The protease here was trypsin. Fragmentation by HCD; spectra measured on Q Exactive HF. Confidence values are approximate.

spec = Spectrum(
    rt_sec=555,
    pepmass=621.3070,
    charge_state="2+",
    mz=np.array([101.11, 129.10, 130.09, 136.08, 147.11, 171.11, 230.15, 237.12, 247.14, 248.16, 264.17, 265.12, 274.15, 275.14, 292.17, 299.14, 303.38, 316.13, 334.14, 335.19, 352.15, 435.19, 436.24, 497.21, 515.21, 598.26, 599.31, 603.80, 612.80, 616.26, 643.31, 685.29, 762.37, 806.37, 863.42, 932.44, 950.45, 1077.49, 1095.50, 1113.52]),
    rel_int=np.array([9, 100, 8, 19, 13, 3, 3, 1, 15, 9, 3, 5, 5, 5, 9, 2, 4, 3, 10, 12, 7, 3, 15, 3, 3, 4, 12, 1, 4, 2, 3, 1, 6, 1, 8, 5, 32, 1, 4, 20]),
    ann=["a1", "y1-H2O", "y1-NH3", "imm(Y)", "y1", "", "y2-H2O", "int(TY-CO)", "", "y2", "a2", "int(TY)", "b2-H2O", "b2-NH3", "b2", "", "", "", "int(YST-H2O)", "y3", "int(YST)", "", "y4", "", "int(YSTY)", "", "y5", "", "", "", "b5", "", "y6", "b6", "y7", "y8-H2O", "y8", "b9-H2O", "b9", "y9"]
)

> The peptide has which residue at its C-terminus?
It is lysine (K).

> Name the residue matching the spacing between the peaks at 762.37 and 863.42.
The observed gap, 101.05, agrees with the residue mass of threonine (T), 101.05.

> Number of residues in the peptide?
10 amino acid residues.

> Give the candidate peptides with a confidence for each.
* KYSTYYTSTK	0.99

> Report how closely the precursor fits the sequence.
The m/z should be 621.3061 in theory, so the error is +1.5 ppm.

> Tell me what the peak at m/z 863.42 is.
The peak at m/z 863.42 is the ion y7, which here means the last 7 residues (TYYTSTK), charge 1+.